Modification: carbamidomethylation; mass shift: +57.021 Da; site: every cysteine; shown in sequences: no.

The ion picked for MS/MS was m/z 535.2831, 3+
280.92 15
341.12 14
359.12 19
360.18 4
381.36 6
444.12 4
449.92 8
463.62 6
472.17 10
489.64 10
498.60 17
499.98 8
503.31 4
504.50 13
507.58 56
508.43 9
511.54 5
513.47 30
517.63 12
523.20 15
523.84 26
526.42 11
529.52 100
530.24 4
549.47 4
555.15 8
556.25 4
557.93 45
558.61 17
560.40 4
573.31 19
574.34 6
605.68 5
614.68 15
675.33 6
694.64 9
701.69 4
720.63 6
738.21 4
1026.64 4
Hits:
#1 ESCLTPKLDGVKEK 0.99
Mods: only the fixed ones | Formula: C68H118N18O24S | Matched intensity: 60% | From protein: Albumin (Alb, P07724) | Residues: 199-212 | Organism: Mus musculus | Precursor neutral mass: 1602.827 Da | Order taken from the database: P6-L8, V11-K14
Fragment matches:
m/z 280.92: y5 2+
m/z 359.12: b3-H2O
m/z 360.18: b3-H2O 13C
m/z 449.92: y8-H2O 2+
m/z 472.17: b4-H2O
m/z 503.31: y4
m/z 507.58: y9 2+
m/z 523.20: b9 2+
m/z 529.52: precursor-H2O 3+
m/z 557.93: y10 2+
m/z 560.40: y5
m/z 573.31: b5-H2O
m/z 574.34: b5-H2O 13C
m/z 614.68: y11 2+
m/z 675.33: y6
m/z 694.64: y12 2+
m/z 738.21: y13 2+
m/z 1026.64: b9-H2O

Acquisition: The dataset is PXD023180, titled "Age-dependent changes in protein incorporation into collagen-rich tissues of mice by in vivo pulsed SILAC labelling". Sample species: Mus musculus. Digestion protease: trypsin. Fragmentation: CID. MS2 resolution: low (0.5 m/z tolerance).